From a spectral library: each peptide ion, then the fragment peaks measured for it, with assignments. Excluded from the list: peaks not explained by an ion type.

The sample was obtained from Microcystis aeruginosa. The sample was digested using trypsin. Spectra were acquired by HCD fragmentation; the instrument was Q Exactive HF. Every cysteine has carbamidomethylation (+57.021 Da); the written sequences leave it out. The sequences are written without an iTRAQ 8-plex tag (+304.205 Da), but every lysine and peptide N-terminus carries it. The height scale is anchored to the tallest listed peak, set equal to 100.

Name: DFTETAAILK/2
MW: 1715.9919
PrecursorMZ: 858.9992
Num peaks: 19
305.207 44 cleaved tag
420.235 100 b1+
451.314 57 y1+
564.395 28 y2+
567.304 21 b2+
650.344 6 b3-H2O+
668.354 6 b3+
677.481 16 y3+
748.519 9 y4+
797.397 24 b4+
850.498 5 p-NH3++
880.434 6 b5-H2O+
920.601 6 y6+
969.476 25 b6+
1040.515 49 b7+
1049.646 6 y7+
1153.602 22 b8+
1266.675 17 b9+
1297.749 5 y9+
Certainty: very high

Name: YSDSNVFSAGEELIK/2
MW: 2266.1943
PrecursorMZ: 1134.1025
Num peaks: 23
136.076 8 immonium Y
305.208 35 cleaved tag
316.112 9 int GEE
440.276 19 a1+
451.314 100 y1+
468.273 59 b1+
537.300 6 b2-H2O+
555.306 12 b2+
564.399 23 y2+
670.329 49 b3+
677.480 16 y3+
757.354 12 b4+
853.401 7 b5-H2O+
871.403 48 b5+
942.477 12 a6+
970.474 45 b6+
992.585 9 y6+
1063.618 7 y7+
1117.541 25 b7+
1150.647 9 y8+
1186.560 10 b8-H2O+
1204.573 10 b8+
1257.588 8 b9-H2O+
Certainty: very high

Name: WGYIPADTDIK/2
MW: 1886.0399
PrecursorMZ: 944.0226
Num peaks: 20
136.076 10 immonium Y
284.124 13 int PAD
305.210 39 cleaved tag
451.315 86 y1+
463.294 22 a1+
491.290 41 b1+
500.198 26 int PADTD
548.307 34 b2+
564.399 53 y2+
613.283 6 int PADTDI
679.427 6 y3+
683.379 42 a3+
711.374 100 b3+
780.476 18 y4+
796.462 16 a4+
824.458 53 b4+
895.500 6 y5+
1063.591 39 y7+
1107.575 7 b7+
1323.645 8 b9+
Certainty: very high